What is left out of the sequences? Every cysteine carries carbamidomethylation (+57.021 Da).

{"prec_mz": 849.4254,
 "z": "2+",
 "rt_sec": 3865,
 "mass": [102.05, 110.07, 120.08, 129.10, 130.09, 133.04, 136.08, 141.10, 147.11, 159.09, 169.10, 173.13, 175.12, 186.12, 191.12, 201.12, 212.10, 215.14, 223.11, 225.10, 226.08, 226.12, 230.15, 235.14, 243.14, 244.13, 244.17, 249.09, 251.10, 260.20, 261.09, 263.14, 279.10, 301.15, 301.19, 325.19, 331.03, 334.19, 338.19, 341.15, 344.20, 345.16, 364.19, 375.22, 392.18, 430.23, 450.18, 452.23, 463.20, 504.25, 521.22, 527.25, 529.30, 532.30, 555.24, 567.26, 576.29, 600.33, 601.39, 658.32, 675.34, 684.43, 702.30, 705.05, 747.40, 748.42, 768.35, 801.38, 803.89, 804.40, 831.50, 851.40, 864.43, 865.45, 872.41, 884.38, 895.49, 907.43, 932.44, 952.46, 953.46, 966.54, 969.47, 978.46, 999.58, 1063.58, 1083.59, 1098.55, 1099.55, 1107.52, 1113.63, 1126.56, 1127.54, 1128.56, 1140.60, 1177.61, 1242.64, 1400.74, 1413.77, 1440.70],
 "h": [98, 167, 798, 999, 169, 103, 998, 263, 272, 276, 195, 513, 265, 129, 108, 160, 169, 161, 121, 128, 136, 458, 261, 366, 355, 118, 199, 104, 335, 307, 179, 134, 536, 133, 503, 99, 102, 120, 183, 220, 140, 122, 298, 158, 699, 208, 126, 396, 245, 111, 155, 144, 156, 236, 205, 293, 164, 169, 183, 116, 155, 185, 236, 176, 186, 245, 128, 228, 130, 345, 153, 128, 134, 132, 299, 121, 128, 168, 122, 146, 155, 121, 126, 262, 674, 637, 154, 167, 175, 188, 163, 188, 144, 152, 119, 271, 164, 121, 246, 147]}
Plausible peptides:
1) (fo)-SYLENPAFM(ox)LLDLK, 0.85
PTMs: formylation on the N-terminus and oxidation on M9
Chemical formula: C78H120N16O24S
Mass error: -1.2 ppm
Matched intensity: 41%
Backbone bonds with an ion: 11 of 13
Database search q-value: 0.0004
Measured neutral mass: 1696.836 Da
Residues the ladder does not order: S1-Y2
Peaks accounted for: 102.05 (Imm-E), 120.08 (Imm-F), 129.10 (y1-H2O), 130.09 (y1-NH3), 136.08 (Imm-Y), 147.11 (y1), 251.10 (a2), 260.20 (y2), 261.09 (b2-H2O), 279.10 (b2), 341.15 (internal ENP), 364.19 (a3), 375.22 (y3), 392.18 (b3), 463.20 (internal PAFM(ox)), 521.22 (b4), 532.30 (y9++), 576.29 (internal PAFM(ox)L), 601.39 (y5), 684.43 (y6-CH4SO), 748.42 (y6), 895.49 (y7), 966.54 (y8), 999.58 (y9-CH4SO), 1063.58 (y9), 1113.63 (y10-CH4SO), 1177.61 (y10)

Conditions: The sample is from Mus musculus. Sample conditions: material: keratinocytes; genotype: Cre-inducible TurboID-MAP3K1 transgenic. Proteolysis was carried out with trypsin. MS/MS on Orbitrap Eclipse, fragmentation by HCD.